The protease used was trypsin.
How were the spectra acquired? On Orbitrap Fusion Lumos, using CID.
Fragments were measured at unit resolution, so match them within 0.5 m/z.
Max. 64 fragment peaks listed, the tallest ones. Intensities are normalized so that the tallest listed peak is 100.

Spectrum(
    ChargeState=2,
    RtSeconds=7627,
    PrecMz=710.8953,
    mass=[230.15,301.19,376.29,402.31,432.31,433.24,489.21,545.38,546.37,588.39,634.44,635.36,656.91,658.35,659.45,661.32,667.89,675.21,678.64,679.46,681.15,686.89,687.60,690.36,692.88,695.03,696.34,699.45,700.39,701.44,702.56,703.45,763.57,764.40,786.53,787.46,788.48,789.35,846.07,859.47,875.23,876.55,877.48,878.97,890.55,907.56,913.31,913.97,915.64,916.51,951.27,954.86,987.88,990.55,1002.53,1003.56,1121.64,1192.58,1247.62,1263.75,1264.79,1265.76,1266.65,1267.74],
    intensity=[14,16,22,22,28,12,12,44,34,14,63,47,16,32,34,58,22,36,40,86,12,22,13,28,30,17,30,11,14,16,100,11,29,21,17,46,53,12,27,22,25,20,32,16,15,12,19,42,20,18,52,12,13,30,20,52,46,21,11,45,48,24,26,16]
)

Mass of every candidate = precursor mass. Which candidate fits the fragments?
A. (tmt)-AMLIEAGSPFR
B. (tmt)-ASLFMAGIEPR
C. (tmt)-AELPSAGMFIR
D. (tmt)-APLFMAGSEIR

Best fit: A
Counting the matched b and y ions gives 10 for A, 2 for B, 1 for C and 4 for D.

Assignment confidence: 99%
Peak labels:
y(6): 634.44
b(5): 787.46
b(3): 545.38
b(4): 658.35
y(7): 763.57
b(2): 432.31
y(3)-NH3: 402.31
y(8)-NH3: 859.47
y(8): 876.55
b(8): 1002.53
b(7): 915.64
b(1): 301.19
y(4)-NH3: 489.21